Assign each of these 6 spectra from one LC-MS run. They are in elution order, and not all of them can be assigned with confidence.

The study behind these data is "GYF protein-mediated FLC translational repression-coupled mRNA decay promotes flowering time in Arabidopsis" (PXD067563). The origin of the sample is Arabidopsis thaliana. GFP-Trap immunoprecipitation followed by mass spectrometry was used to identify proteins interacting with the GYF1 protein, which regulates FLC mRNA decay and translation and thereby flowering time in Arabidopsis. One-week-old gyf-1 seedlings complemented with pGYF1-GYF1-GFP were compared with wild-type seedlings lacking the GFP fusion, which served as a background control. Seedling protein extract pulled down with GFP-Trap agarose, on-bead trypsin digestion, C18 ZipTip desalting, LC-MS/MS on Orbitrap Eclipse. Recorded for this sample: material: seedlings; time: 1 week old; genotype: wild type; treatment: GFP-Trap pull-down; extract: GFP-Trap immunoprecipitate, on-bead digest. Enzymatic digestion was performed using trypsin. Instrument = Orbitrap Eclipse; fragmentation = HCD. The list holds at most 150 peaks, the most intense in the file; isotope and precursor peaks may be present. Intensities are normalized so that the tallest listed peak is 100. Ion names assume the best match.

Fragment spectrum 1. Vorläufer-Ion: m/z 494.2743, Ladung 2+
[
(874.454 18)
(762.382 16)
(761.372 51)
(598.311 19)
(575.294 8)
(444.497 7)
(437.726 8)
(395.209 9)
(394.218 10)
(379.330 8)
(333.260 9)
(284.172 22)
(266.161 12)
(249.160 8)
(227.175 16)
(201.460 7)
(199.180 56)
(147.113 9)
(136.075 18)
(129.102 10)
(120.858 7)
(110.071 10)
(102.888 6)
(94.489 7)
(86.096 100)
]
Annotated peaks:
86.10: imm. L/I
199.18: a2
761.37: y5
284.17: y2
598.31: y4
136.08: imm. Y
874.45: y6
227.18: b2
762.38: y5+i
266.16: y2-H2O
110.07: imm. H
394.22: y3-H2O
129.10: y1-H2O
395.21: y3-NH3
147.11: y1
437.73: y6(2+)
Possible peptides:
1) ILYWQHK 0.98

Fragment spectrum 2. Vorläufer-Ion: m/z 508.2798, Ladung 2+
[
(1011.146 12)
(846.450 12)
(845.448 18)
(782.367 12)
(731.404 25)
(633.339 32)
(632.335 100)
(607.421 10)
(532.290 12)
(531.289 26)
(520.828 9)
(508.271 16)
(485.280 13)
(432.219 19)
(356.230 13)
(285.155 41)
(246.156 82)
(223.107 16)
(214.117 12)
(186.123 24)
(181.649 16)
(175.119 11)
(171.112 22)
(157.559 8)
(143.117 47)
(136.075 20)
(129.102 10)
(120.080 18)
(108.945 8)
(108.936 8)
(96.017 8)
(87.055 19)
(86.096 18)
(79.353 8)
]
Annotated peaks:
632.34: y6
246.16: y2
143.12: a2
285.16: b3
633.34: y6+i
531.29: y5
731.40: y7
186.12: int. NV-CO
171.11: b2
87.06: imm. N
432.22: y4
845.45: y8
86.10: imm. L/I
214.12: int. NV
532.29: y5+i
846.45: y8+i
175.12: y1
Possible peptides:
1) GLNVTVADAR 0.99

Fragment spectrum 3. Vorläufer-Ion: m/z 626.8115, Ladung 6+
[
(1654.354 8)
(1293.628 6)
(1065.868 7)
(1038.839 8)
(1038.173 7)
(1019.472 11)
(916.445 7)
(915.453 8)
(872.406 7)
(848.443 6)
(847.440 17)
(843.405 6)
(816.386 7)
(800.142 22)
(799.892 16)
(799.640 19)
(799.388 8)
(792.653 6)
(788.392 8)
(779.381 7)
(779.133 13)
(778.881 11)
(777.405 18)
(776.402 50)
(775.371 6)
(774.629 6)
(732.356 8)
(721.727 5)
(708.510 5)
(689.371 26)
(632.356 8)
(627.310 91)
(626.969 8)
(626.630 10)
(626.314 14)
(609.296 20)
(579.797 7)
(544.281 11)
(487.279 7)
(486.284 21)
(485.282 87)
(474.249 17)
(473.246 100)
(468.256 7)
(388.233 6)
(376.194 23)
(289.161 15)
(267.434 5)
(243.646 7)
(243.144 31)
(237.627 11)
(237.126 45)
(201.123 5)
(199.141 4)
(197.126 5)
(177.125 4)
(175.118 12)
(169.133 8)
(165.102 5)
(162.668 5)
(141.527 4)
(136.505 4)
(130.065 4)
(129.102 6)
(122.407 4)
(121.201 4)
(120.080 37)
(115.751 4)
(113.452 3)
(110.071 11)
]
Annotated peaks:
473.25: y4
237.13: y4(2+)
120.08: imm. F
376.19: y3
474.25: y4+i
289.16: y2
175.12: y1
237.63: y4(2+)+i
110.07: imm. H
544.28: y5
915.45: b8
816.39: y9
Possible peptides:
1) VSDVHTLYWEQSGKPDGHPVVFLHGGPGGGTAPSNR 0.60
2) anything else 0.40

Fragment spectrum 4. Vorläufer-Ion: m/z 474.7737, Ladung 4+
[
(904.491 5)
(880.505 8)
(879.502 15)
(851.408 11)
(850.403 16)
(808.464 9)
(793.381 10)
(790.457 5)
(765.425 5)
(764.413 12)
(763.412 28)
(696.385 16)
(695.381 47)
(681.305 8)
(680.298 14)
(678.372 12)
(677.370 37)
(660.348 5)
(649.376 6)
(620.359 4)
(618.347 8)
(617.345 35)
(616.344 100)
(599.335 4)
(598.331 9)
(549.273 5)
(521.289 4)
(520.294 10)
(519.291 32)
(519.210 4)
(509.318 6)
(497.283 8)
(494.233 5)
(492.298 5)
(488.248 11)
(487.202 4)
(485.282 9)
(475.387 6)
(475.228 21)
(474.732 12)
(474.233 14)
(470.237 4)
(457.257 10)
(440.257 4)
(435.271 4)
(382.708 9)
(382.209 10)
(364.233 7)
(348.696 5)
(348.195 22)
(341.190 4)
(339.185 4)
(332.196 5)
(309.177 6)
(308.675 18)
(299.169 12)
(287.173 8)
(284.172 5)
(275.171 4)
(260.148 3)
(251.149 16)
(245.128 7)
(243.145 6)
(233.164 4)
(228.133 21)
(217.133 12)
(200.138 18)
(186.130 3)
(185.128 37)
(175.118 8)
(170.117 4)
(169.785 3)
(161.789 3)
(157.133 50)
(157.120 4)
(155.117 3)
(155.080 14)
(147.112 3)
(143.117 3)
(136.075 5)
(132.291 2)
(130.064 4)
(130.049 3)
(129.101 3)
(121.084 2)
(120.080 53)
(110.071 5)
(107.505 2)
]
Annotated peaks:
695.38: y7
677.37: b7
348.20: y7(2+)
251.15: b2
696.39: y7+i
879.50: y9
299.17: int. QGI
678.37: b7+i
808.46: y8
598.33: y6
497.28: y5
880.51: y9+i
364.23: b3
649.38: a7
790.46: b8
348.70: y7(2+)+i
549.27: int. PTGVGH
284.17: y2
660.35: b7-NH3
110.07: imm. H
492.30: b5
904.49: b9
435.27: b4
440.26: y4
339.19: b7(2+)
599.34: y6+i
620.36: b6
341.19: y3
129.10: y1-H2O
147.11: y1
Possible peptides:
1) LHLAGQGINLALPTGVGHK 0.99
Looks chimeric with: ALFPPFQK/2 at m/z 474.27, with b2 185.13, y2 275.17, b3 332.20, y4 519.29, y5 616.34, y6 763.41

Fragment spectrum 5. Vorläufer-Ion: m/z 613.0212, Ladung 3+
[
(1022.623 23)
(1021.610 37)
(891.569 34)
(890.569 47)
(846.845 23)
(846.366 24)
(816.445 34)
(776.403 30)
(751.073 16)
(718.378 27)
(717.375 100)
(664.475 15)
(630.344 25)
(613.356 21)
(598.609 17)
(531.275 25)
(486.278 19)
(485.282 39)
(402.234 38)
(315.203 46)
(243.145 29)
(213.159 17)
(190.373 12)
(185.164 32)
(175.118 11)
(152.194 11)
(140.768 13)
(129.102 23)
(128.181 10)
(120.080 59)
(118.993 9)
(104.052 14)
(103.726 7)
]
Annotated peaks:
717.38: y7
890.57: b8
315.20: y3
402.23: y4
1021.61: b9
816.45: y8
891.57: b8+i
185.16: a2
718.38: y7+i
531.28: y5
630.34: y6
129.10: y1-H2O
213.16: b2
664.48: b6
104.05: imm. M
Possible peptides:
1) IVLKPLPEMVSVESPAK 0.99

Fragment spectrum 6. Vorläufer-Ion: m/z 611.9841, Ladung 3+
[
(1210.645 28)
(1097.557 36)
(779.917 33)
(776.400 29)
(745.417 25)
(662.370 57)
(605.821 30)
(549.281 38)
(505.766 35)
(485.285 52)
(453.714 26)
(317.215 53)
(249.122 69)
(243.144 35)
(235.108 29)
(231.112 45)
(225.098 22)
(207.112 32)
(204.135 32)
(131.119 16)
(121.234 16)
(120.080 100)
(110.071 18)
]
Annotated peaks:
120.08: imm. F
249.12: a2
662.37: y12(2+)
317.22: y3
549.28: y10(2+)
1097.56: y10
505.77: y9(2+)
207.11: int. FS-CO
204.14: y2
605.82: y11(2+)
235.11: int. FS
1210.65: y11
745.42: y7
225.10: int. SH
110.07: imm. H
Possible peptides:
1) EFSFLLSHQLAEDLGK 0.90